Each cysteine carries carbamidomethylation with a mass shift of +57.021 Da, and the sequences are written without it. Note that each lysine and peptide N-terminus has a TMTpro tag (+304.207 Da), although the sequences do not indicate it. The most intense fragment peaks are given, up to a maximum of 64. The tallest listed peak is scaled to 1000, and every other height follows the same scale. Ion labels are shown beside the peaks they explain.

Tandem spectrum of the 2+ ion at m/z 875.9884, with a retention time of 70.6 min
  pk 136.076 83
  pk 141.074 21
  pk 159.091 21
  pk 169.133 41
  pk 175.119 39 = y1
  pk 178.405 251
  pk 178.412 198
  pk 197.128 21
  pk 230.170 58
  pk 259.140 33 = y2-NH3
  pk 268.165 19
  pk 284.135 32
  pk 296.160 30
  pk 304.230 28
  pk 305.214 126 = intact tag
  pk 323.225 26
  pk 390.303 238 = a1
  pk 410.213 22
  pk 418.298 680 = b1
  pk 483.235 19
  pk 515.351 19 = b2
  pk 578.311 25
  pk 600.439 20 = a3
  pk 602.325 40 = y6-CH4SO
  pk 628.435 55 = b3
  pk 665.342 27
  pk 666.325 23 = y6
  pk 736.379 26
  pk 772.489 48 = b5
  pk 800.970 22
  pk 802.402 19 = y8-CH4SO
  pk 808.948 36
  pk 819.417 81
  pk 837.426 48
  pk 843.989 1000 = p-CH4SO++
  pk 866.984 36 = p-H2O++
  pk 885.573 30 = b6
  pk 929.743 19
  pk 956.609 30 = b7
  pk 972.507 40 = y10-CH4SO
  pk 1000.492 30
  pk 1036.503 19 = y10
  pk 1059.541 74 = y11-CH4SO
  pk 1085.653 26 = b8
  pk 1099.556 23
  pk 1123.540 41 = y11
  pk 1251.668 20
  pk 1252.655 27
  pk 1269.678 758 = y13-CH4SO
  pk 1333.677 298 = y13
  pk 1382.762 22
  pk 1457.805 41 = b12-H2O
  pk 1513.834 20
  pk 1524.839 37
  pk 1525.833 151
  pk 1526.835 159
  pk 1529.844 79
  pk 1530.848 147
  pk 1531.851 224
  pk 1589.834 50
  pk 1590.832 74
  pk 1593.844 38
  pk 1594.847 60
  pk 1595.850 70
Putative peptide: LPLSGLAESVGM[+15.9949]TR (very high, 99%)
PTMs: oxidation on M12
Molecular formula: C69[13C]7H132N18[15N]2O24S
Intensity explained: 61%
Organism: Homo sapiens
Order not fixed by the main ion series: S9-T13

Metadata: Source species: Homo sapiens. Conditions of this sample: strain: HCT116; material: cell lysate; extract: soluble fraction after 48-58 °C heat gradient; multiplexed treatments: water control, O-acetyl-ADP-ribose, ADP-ribose, nicotinamide, NAD, AMP (1 mM each). The digest was prepared with trypsin. The fragmentation method was HCD, and the measurements were made on Orbitrap Fusion Lumos.